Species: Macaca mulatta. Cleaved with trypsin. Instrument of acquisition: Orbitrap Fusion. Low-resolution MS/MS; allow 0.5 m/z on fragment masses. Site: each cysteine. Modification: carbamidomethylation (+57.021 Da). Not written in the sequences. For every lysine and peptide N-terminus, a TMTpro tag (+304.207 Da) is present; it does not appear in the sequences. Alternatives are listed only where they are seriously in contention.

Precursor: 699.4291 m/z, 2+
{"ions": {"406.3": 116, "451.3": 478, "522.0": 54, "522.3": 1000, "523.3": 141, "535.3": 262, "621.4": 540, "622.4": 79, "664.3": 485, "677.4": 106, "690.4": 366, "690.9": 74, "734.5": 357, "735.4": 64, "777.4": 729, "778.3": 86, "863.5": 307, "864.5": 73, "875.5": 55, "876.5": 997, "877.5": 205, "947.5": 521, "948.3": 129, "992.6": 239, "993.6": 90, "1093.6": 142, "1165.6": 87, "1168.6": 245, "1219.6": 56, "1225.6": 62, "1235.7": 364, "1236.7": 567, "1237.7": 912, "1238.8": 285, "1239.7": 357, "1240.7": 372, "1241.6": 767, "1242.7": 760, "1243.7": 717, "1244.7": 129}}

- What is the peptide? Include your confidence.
  TEELVAK
Confidence: 99%

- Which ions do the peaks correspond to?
  406.3 -> b1, 451.3 -> y1, 522.3 -> y2, 523.3 -> y2 M+1, 535.3 -> b2, 621.4 -> y3, 622.4 -> y3 M+1, 664.3 -> b3, 690.4 -> prec-H2O++, 734.5 -> y4, 735.4 -> y4 M+1, 777.4 -> b4, 778.3 -> b4 M+1, 863.5 -> y5, 864.5 -> y5 M+1, 876.5 -> b5, 877.5 -> b5 M+1, 947.5 -> b6, 948.3 -> b6 M+1, 992.6 -> y6, 993.6 -> y6 M+1